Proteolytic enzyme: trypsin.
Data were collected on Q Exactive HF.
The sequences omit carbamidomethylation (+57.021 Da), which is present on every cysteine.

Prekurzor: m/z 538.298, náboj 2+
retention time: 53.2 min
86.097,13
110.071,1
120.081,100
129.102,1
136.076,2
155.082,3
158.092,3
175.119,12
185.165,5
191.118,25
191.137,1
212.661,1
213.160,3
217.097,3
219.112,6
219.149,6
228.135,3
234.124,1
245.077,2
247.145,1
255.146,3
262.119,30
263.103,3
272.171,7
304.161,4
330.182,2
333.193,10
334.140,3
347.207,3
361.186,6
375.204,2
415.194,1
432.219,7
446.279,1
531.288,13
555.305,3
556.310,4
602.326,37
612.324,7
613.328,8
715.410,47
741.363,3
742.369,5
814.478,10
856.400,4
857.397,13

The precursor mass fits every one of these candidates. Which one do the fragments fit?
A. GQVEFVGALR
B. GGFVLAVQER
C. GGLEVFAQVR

Option B.

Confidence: 0.99
Peaks accounted for: 175.119 is y1 +R, 304.161 is y2 +E, 432.219 is y3 +Q, 531.288 is y4 +V, 602.326 is y5 +A, 715.410 is y6 +L, 814.478 is y7 +V, 262.119 is b3 +GGF, 361.186 is b4 +V, 158.092 is y1-17, 415.194 is y3-17, 234.124 is a3, 333.193 is a4, 185.165 is int. VL-28, 213.160 is int. VL, 219.149 is int. FV-28, 228.135 is int. VQ, 247.145 is int. FV, 86.097 is immonium L/I, 120.081 is immonium F
Probably co-isolated: AFDEGPWPR (2+, m/z 537.75): 219.112 is b2, 272.171 is y2, 334.140 is b3, 555.305 is y4, 612.324 is y5, 741.363 is y6, 856.400 is y7